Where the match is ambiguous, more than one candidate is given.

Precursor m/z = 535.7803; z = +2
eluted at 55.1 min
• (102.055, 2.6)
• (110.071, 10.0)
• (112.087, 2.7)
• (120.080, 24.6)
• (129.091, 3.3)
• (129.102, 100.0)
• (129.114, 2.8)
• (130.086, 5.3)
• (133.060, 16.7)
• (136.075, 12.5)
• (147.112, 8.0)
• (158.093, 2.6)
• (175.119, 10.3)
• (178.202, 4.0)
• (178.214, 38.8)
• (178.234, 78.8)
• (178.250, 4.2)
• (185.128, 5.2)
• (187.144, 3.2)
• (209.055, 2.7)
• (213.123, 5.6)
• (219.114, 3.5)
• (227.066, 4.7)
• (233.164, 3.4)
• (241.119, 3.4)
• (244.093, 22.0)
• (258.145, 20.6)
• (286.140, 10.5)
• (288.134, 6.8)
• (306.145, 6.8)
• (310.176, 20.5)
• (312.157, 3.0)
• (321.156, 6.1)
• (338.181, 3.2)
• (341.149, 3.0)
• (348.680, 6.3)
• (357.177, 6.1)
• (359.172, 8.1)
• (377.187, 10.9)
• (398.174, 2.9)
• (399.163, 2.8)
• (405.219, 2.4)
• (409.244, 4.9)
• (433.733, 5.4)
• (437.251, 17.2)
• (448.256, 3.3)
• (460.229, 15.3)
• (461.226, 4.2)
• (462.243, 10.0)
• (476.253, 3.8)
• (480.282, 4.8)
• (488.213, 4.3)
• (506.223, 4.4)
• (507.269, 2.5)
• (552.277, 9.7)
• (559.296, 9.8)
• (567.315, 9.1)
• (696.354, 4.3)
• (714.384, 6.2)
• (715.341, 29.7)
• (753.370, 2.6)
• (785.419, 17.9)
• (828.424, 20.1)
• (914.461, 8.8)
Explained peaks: 147.112 = y1+ | 310.176 = y2+ | 409.244 = y3+ | 480.282 = y4+ | 567.315 = y5+ | 714.384 = y6+ | 785.419 = y7+ | 914.461 = y8+ | 286.140 = b2+ | 357.177 = b3+ | 130.086 = y1-NH3+ | 129.102 = a1+ | 258.145 = a2+ | 288.134 = internal AFS-H2O | 306.145 = internal AFS | 102.055 = imm(E) | 120.080 = imm(F) | 136.075 = imm(Y)
Candidate: [Carbamidomethyl]-VEAFSAVYK
Confidence: highly likely, 90%
Could also be: none in contention
Modified residues: carbamidomethylation on the N-terminus
Molecular formula: C50H75N11O15
Precursor error: +1.5 ppm
Share of listed intensity explained: 39%
Source protein: Small ribosomal subunit protein eS7z (RPS7A, Q9C514)
Species: Arabidopsis thaliana
Observed mass: 1069.546 Da

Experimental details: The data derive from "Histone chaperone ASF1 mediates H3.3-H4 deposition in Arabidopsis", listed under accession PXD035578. This sample is of Arabidopsis thaliana origin. The sample was digested using trypsin. Acquired with HCD fragmentation.